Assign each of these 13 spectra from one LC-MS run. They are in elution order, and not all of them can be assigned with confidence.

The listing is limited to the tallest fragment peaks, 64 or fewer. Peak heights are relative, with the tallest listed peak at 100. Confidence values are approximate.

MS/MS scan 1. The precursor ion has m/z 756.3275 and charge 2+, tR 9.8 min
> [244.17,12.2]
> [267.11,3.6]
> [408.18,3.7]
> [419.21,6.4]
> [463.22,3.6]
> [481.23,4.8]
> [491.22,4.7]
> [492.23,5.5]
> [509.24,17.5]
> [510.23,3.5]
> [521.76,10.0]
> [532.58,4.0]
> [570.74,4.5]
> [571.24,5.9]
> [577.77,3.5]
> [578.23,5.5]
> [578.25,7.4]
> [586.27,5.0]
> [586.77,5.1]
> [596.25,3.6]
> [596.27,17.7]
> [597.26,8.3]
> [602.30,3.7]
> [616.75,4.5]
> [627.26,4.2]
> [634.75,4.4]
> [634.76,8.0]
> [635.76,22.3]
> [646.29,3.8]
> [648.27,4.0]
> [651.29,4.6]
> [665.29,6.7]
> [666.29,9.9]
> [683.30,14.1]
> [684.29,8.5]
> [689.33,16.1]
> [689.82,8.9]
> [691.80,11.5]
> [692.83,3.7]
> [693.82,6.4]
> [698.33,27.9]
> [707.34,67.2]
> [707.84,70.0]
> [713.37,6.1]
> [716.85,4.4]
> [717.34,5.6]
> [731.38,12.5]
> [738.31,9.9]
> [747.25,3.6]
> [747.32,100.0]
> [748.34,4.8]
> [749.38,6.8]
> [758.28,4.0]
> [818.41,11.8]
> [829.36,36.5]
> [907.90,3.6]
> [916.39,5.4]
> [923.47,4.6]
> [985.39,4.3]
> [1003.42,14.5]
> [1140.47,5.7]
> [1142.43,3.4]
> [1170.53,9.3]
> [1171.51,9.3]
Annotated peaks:
y2	244.17
internal-EH	267.11
b4-H2O	491.22
b4	509.24
y10-H3PO4^2	521.76
y10^2	570.74
y10^2 13C	571.24
b5-H2O	578.25
y11-H3PO4^2	586.27
y11-H3PO4^2 13C	586.77
b5	596.27
b11^2	634.75
b6-H2O	665.29
b6	683.30
y12^2	691.80
precursor-H3PO4^2	707.34
precursor-H3PO4^2 13C	707.84
y7-H3PO4	731.38
precursor-H2O^2	747.32
y8-H3PO4	818.41
y7	829.36
y8	916.39
y9	1003.42
y10	1140.47
b11-H3PO4	1170.53
Proposed peptides: {"EIEHSSPPSHS[Phospho]PK": 0.85, "EIEHSSPPS[Phospho]HSPK": 0.15}
These differ only in where the modification sits.
Modifications: phosphorylation on S11
Matched intensity: 64%
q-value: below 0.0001
Taxon: Homo sapiens

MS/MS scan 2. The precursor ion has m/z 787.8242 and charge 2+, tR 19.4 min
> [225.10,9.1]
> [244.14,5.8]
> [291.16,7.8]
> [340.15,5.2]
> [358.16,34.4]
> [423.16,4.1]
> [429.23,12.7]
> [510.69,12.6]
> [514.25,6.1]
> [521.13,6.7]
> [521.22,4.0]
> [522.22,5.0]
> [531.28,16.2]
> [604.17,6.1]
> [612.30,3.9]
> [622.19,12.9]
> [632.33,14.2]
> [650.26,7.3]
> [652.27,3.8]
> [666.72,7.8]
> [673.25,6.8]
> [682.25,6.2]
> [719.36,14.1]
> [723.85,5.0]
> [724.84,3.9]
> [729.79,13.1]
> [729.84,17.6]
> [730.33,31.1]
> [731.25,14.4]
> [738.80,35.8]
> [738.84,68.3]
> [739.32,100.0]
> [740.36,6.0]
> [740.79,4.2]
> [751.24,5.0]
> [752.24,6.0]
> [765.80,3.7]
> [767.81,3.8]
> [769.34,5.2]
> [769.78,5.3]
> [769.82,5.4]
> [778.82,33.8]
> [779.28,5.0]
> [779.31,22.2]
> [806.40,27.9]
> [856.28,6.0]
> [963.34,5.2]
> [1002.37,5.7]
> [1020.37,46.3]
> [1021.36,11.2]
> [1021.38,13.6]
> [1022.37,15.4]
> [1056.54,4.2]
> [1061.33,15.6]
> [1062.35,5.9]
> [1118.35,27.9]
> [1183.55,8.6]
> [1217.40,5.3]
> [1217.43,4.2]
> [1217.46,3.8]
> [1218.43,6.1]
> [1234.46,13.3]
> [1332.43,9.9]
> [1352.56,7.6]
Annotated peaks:
b2	225.10
b4-H3PO4	423.16
y5-NH3	514.25
b4	521.13
b10-H3PO4^2	522.22
y5	531.28
b5-H2O	604.17
b5	622.19
y6	632.33
b12^2	650.26
y7	719.36
precursor-H3PO4^2	738.84
b6-H2O	751.24
precursor-H2O^2	778.82
precursor-NH3^2	779.31
y8	806.40
b7	856.28
y11	1183.55
Proposed peptides: {"HSS[Phospho]ETFSSTPSATR": 0.80, "HS[Phospho]SETFSSTPSATR": 0.20}
These differ only in where the modification sits.
Taxon: Homo sapiens

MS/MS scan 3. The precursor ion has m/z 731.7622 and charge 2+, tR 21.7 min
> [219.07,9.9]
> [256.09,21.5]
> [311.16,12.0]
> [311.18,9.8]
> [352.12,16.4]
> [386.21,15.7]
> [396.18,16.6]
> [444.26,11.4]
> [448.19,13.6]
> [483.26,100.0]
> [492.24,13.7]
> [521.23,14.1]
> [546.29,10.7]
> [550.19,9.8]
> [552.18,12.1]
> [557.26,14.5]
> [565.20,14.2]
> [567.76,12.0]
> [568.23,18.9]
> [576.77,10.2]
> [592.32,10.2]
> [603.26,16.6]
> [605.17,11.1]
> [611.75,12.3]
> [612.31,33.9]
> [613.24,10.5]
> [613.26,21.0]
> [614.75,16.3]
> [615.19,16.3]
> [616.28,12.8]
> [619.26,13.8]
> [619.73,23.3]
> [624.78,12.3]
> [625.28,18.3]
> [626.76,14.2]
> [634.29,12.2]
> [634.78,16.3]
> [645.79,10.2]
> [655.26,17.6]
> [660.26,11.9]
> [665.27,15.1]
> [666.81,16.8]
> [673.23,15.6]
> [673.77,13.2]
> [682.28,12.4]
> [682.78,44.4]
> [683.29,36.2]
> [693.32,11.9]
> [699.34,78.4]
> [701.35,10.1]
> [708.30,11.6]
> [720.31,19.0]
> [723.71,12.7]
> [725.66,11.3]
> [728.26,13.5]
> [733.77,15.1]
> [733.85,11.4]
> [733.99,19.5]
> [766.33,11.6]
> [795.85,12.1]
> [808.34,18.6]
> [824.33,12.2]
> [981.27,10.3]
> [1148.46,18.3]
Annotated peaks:
y4	386.21
y5	483.26
y10-NH3^2	565.20
y6	612.31
precursor-H3PO4^2	682.78
y7	699.34
Proposed peptides: {"GGSDS[Phospho]S[Phospho]LSEPGPGR": 0.40, "GGS[Phospho]DSS[Phospho]LSEPGPGR": 0.25, "GGS[Phospho]DS[Phospho]SLSEPGPGR": 0.20}
These differ only in where the modification sits.
Taxon: Homo sapiens

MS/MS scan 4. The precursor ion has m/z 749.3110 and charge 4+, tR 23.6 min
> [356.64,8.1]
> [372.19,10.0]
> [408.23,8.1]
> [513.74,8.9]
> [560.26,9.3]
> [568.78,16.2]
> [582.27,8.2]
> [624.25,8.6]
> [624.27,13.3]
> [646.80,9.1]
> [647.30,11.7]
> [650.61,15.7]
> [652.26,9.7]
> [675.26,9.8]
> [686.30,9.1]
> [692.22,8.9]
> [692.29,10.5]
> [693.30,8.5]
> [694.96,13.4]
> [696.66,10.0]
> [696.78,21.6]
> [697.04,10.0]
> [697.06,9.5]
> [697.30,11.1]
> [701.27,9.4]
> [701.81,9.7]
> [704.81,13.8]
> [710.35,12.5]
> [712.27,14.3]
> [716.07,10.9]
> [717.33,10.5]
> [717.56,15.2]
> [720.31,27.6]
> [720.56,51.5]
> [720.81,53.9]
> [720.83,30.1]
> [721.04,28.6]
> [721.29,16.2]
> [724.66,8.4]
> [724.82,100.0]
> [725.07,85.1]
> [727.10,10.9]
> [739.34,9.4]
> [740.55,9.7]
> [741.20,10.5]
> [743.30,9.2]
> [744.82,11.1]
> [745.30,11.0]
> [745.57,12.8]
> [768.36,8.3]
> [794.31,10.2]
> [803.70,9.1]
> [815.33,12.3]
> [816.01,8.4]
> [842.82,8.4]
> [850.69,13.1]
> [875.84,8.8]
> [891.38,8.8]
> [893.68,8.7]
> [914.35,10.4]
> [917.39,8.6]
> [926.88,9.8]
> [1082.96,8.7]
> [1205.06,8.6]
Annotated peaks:
y6^2	356.64
b9^2	513.74
b10^2	582.27
b11^2	646.80
b11^2 13C	647.30
y12-H2O^2	692.29
y24^4	696.78
y6	712.27
y25^4	721.04
y25^4 13C	721.29
precursor-H3PO4^4	724.82
precursor-H3PO4^4 13C	725.07
precursor-H2O^4	744.82
y14^2	794.31
y15-H2O^2	842.82
y8	914.35
b19-NH3^2	1082.96
Proposed peptides: {"LPSHSFEIDHEDADKDEDTTSHS[Phospho]SSK": 0.15, "LPSHSFEIDHEDADKDEDTTS[Phospho]HSSSK": 0.15, "LPSHSFEIDHEDADKDEDTTSHSS[Phospho]SK": 0.15, "LPSHSFEIDHEDADKDEDTTSHSSS[Phospho]K": 0.15}
These differ only in where the modification sits.

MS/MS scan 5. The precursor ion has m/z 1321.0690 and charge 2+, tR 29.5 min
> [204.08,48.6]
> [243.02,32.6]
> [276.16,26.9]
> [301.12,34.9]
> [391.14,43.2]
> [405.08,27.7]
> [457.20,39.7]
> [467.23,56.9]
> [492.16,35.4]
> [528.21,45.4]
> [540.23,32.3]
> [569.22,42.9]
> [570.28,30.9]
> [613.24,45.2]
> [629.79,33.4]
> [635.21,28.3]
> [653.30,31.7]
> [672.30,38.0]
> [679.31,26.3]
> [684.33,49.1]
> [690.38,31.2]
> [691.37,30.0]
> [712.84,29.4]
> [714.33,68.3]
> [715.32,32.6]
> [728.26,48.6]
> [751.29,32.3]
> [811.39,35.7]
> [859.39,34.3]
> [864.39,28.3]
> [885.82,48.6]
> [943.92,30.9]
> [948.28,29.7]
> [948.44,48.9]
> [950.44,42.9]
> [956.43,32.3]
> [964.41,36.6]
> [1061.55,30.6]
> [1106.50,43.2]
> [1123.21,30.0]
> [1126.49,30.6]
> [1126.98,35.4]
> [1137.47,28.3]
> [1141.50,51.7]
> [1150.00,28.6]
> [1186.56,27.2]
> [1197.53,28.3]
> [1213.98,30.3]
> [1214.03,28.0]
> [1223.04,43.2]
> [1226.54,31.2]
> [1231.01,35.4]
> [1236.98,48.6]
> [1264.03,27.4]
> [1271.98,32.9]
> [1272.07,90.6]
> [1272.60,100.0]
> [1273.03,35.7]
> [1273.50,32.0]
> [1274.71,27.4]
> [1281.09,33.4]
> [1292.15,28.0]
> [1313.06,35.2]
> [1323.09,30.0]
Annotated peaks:
b4	457.20
b5	570.28
b7	714.33
b8	811.39
y8	859.39
b9	948.44
y9	956.43
y18^2	964.41
y22^2	1141.50
y23-NH3^2	1197.53
precursor-H3PO4^2	1272.07
b13-H2O	1272.60
Proposed peptides: {"TEEPLGSPHPSGTVES[Phospho]PGEGPQDTR": 0.75, "TEEPLGSPHPSGT[Phospho]VESPGEGPQDTR": 0.05, "TEEPLGSPHPS[Phospho]GTVESPGEGPQDTR": 0.05}
These differ only in where the modification sits.
Taxon: Homo sapiens

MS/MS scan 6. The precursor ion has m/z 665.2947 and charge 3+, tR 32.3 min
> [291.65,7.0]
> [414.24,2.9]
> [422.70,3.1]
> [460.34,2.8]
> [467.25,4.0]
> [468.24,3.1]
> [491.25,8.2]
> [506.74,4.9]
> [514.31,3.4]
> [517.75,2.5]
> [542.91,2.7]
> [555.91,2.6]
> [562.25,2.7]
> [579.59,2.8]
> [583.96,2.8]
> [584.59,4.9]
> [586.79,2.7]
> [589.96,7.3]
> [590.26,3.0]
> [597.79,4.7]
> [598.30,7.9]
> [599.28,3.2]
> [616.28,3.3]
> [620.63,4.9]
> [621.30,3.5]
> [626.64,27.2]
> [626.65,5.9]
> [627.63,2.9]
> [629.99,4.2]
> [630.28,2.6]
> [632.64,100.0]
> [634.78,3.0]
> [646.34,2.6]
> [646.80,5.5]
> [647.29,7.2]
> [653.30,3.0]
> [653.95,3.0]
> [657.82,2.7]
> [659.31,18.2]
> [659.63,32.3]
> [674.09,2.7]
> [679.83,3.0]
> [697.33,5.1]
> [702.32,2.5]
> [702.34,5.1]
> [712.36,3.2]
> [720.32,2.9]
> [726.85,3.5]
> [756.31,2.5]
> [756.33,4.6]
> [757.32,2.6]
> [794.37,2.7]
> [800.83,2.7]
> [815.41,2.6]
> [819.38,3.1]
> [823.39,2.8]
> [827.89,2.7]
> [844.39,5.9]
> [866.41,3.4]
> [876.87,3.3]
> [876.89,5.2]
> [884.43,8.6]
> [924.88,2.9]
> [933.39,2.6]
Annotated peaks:
y5^2	291.65
y7^2	422.70
b9-H3PO4^2	491.25
y9^2	506.74
y15^3	584.59
y10^2	590.26
y11-H3PO4^2	597.79
precursor-H3PO4^3	632.64
y11^2	646.80
b12-H3PO4^2	657.82
precursor-H2O^3	659.31
precursor-NH3^3	659.63
y6	697.33
b6	702.34
b7	815.41
y7	844.39
b8-H3PO4	884.43
Proposed peptides: {"ELSKEDLS[Phospho]PAFDHSPNK": 0.90}
Modifications: phosphorylation on S8
Matched intensity: 54%
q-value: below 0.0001
Taxon: Homo sapiens

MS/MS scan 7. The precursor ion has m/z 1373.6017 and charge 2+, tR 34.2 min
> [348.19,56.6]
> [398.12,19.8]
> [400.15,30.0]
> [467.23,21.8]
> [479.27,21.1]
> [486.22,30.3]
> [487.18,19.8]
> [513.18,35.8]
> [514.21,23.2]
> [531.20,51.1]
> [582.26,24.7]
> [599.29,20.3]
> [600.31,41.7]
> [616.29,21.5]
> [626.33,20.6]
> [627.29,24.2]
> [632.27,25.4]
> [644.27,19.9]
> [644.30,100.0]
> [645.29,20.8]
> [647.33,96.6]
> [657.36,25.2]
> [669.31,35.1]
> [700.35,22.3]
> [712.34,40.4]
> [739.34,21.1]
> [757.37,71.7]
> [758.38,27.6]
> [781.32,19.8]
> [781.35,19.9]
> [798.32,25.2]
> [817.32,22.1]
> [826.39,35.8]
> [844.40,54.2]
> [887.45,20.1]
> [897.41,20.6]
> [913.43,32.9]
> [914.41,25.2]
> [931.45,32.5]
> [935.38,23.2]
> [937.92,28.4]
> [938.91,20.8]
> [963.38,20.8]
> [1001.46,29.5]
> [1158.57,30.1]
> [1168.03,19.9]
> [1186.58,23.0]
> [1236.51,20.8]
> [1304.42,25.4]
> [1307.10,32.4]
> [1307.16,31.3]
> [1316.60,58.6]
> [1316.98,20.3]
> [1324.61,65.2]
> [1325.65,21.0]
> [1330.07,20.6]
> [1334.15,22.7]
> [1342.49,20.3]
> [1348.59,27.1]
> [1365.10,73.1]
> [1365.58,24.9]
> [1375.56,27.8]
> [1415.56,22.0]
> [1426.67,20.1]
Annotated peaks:
y3	348.19
internal-EENL	486.22
b5-H2O	513.18
b5	531.20
a6	616.29
b6	644.30
y6	647.33
b7	757.37
b8-H2O	826.39
b8	844.40
b9-H2O	913.43
b9-NH3	914.41
b9	931.45
b10-NH3	1001.46
b12-H2O	1186.58
precursor-H3PO4^2	1324.61
precursor-NH3^2	1365.10
Proposed peptides: {"ASEENLLSSSSVPSADRDSS[Phospho]PTTNSK": 0.55, "ASEENLLSSSSVPSADRDS[Phospho]SPTTNSK": 0.10, "ASEENLLSS[Phospho]SSVPSADRDSSPTTNSK": 0.05, "ASEENLLSSSS[Phospho]VPSADRDSSPTTNSK": 0.05}
These differ only in where the modification sits.

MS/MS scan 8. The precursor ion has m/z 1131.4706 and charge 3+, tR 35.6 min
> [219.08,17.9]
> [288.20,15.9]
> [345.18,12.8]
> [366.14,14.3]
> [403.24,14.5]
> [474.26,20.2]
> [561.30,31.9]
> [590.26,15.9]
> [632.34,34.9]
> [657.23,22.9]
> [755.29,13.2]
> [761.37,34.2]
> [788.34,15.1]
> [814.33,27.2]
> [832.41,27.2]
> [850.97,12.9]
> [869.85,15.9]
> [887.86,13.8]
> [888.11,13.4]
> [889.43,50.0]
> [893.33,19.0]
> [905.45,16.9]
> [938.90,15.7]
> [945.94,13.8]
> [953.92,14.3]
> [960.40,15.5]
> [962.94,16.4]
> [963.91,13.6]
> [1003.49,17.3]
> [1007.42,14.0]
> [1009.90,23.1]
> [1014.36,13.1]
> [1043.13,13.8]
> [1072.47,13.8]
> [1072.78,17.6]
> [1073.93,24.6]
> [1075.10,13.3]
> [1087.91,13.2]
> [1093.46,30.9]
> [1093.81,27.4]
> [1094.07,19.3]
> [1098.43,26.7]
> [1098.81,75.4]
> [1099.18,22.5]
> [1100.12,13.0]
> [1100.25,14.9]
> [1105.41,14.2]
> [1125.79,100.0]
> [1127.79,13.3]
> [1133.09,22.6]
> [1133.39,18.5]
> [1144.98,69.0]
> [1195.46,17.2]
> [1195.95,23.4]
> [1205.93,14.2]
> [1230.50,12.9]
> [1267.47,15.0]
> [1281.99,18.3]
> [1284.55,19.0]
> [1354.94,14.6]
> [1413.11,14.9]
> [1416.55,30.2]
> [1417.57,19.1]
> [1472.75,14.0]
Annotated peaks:
y2	288.20
y5	561.30
y6	632.34
y7	761.37
b15-H2O^2	814.33
y8	832.41
y9	889.43
y17^2	938.90
b18-H3PO4^2	960.40
y10	1003.49
precursor-H3PO4^3	1098.81
precursor-NH3^3	1125.79
b21^2	1195.46
y12-NH3	1230.50
b26^2	1416.55
Proposed peptides: {"TAMST[Phospho]PHVAEPAENEQDEQDENGAEASADLR": 0.35, "T[Phospho]AMSTPHVAEPAENEQDEQDENGAEASADLR": 0.30, "TAMS[Phospho]TPHVAEPAENEQDEQDENGAEASADLR": 0.25}
These differ only in where the modification sits.
Taxon: Homo sapiens

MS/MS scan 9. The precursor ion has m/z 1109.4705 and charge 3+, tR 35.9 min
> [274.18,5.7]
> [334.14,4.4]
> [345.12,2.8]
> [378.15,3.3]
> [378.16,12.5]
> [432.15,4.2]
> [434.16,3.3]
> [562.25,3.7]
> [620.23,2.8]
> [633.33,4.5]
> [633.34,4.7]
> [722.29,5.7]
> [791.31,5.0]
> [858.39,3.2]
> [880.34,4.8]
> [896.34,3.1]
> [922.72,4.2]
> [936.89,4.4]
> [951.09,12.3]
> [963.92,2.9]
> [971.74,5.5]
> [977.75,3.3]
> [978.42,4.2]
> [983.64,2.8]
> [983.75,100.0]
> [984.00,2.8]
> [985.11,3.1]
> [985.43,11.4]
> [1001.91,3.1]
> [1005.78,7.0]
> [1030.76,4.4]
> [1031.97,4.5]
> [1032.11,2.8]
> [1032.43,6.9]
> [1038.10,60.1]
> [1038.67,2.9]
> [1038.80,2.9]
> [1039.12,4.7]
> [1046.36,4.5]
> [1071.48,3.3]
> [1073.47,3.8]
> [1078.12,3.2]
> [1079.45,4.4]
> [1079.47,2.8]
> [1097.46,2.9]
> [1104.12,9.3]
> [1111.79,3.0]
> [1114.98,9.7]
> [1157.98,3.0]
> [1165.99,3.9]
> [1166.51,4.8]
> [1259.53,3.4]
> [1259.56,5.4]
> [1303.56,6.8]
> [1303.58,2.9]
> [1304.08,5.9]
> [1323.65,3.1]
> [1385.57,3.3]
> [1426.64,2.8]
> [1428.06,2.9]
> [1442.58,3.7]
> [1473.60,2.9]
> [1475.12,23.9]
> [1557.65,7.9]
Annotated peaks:
y2	274.18
internal-PSC[Carbamidomethyl]	345.12
b3	378.16
internal-PSC[Carbamidomethyl]S	432.15
b5	562.25
y5	633.34
b6	722.29
b7-H2O	791.31
y16-H3PO4^2	858.39
b8	896.34
y28^3	983.75
y18^2	985.43
y29^3	1038.10
y20^2	1079.47
y21^2	1114.98
y24^2	1259.56
y28^2	1475.12
Proposed peptides: {"DVYPSC[Carbamidomethyl]SSTTASTVGNSSSHNTASQS[Phospho]PDFVR": 0.70, "DVYPSC[Carbamidomethyl]SSTTASTVGNSSSHNTAS[Phospho]QSPDFVR": 0.10}
These differ only in where the modification sits.

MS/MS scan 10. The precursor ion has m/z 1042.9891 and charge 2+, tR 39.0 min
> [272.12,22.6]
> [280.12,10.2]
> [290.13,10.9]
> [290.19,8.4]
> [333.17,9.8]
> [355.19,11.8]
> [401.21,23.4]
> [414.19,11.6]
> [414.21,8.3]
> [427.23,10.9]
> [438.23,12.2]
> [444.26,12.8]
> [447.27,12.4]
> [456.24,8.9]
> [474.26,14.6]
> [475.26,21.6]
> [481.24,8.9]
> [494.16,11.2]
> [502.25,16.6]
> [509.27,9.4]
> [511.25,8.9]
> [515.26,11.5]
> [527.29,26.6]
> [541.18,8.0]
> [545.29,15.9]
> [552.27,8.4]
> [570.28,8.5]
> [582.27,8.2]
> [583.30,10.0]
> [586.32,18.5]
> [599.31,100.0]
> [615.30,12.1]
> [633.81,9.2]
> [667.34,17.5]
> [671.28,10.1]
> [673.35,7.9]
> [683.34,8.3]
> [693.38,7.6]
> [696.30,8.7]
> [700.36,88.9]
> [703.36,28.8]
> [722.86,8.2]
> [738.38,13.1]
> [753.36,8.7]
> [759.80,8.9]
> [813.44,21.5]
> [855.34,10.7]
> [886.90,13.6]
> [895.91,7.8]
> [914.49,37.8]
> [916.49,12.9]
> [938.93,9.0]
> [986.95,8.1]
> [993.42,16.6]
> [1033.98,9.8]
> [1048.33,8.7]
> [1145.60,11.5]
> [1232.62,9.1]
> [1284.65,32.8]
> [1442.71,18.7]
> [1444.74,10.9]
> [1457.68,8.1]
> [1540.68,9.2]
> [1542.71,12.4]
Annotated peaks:
b3-H2O	272.12
b3	290.13
y3	401.21
b5-H2O	456.24
b5	474.26
y4	502.25
b6-H2O	527.29
b6	545.29
y5	599.31
y6	700.36
b8	703.36
y7	813.44
y8	914.49
precursor-H2O^2	1033.98
y12-H3PO4	1284.65
y14-H3PO4	1442.71
y14	1540.68
Proposed peptides: {"TTSLAASAAS[Phospho]TETLTPTPER": 0.75, "TTSLAASAAST[Phospho]ETLTPTPER": 0.15}
These differ only in where the modification sits.
Taxon: Homo sapiens

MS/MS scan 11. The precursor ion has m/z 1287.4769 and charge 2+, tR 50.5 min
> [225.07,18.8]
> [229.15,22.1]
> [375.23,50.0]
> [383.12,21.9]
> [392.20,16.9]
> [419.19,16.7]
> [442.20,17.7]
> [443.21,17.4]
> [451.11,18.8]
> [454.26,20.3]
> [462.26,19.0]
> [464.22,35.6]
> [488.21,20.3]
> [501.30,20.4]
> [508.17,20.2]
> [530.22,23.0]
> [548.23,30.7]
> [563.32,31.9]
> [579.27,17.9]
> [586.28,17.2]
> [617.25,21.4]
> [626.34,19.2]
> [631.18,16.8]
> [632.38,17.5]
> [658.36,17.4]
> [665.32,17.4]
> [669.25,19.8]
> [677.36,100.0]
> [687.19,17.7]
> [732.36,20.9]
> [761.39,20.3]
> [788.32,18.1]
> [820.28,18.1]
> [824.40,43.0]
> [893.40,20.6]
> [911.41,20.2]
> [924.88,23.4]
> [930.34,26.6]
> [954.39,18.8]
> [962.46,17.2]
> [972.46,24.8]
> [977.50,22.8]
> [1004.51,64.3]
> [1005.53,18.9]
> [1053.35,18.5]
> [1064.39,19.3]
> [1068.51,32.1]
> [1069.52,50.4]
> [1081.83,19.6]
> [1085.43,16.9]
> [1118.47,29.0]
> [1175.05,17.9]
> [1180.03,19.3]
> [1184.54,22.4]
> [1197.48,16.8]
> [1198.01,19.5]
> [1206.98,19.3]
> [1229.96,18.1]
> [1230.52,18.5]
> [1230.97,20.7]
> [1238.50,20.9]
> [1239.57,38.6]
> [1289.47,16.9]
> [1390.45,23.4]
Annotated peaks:
y3	375.23
b4	419.19
y4	462.26
b5-H2O	530.22
b5	548.23
y5	563.32
b6-H3PO4	617.25
y6	677.36
y7	824.40
y9-CH4SO	1004.51
y9	1068.51
precursor-H3PO4^2	1238.50
Proposed peptides: {"GVDFES[Phospho]SEDDDDDPFM[Oxidation]NTSSLR": 0.50, "GVDFESS[Phospho]EDDDDDPFM[Oxidation]NTSSLR": 0.40}
These differ only in where the modification sits.
Taxon: Homo sapiens

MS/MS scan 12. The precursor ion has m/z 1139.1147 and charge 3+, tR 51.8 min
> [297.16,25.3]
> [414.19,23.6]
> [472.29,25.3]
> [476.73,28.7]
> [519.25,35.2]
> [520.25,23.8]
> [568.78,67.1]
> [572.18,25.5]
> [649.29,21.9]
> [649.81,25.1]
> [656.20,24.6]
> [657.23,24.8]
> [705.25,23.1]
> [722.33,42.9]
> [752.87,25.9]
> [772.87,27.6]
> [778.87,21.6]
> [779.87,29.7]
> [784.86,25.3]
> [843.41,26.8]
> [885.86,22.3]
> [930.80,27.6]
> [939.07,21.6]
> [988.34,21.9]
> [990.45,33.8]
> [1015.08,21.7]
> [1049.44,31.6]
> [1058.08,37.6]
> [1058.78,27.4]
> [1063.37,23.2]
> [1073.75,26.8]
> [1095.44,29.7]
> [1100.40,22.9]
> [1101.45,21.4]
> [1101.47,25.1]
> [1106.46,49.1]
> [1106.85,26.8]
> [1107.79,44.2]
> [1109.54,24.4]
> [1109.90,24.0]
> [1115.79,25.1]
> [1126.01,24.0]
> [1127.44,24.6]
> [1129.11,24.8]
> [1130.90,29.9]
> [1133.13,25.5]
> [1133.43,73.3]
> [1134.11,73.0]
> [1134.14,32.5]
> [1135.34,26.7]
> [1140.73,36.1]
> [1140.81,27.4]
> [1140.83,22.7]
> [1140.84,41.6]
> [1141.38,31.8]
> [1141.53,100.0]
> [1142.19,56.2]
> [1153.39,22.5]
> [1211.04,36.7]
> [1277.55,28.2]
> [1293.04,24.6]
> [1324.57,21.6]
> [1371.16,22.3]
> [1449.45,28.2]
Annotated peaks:
y9^2	519.25
y10^2	568.78
b5-H3PO4	572.18
y12^2	722.33
y13^2	778.87
precursor-H3PO4^3	1106.46
precursor-H2O^3	1133.13
precursor-NH3^3	1133.43
Proposed peptides: {"EDEES[Phospho]NEGDSDDTDLQIFC[Carbamidomethyl]VSC[Carbamidomethyl]GHPINPR": 0.35, "EDEESNEGDS[Phospho]DDTDLQIFC[Carbamidomethyl]VSC[Carbamidomethyl]GHPINPR": 0.20, "EDEESNEGDSDDT[Phospho]DLQIFC[Carbamidomethyl]VSC[Carbamidomethyl]GHPINPR": 0.05}
These differ only in where the modification sits.

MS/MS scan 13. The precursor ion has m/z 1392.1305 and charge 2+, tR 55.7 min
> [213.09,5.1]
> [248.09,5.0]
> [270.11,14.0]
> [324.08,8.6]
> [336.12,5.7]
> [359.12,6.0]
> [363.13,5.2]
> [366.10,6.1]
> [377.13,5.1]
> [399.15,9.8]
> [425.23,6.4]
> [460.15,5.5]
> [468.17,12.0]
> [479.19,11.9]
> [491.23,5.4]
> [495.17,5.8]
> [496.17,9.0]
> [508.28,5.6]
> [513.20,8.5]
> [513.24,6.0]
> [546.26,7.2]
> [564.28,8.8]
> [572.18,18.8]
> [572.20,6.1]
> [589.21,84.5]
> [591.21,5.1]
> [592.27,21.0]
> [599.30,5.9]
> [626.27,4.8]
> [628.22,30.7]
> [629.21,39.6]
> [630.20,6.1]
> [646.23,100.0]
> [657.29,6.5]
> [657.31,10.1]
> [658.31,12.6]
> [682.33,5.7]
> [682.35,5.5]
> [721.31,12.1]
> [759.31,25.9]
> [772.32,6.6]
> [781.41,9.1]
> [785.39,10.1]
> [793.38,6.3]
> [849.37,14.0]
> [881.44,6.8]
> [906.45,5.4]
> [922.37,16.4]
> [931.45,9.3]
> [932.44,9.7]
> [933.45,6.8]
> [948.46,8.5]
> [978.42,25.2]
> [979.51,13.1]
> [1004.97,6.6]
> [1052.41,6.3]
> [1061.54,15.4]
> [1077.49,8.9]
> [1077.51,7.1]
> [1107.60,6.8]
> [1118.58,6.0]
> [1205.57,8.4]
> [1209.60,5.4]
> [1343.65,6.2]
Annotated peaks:
internal-PD	213.09
y2	248.09
internal-GPD	270.11
y3-H2O	359.12
b3	366.10
y3	377.13
b4	479.19
a5	564.28
y5-NH3	572.18
y5	589.21
b5	592.27
y6-H2O	628.22
y6-NH3	629.21
y6	646.23
internal-PSTELE	657.31
b6	721.31
y7	759.31
b7	849.37
y8	922.37
b16^2	931.45
b8	978.42
b9-H3PO4	979.51
b9	1077.49
b10-H3PO4	1107.60
b10	1205.57
Proposed peptides: {"T[Phospho]PSLLEQEVKPSTELEYLGPDEND": 0.85, "TPS[Phospho]LLEQEVKPSTELEYLGPDEND": 0.10}
These differ only in where the modification sits.
Modifications: phosphorylation on T1
Matched intensity: 64%
Taxon: Homo sapiens

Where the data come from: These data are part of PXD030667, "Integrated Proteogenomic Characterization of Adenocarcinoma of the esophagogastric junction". The analysed material came from Homo sapiens. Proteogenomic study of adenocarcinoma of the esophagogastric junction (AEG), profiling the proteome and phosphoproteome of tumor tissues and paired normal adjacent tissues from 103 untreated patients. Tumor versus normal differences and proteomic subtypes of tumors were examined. The protease used was trypsin. Spectrometer: autoflex.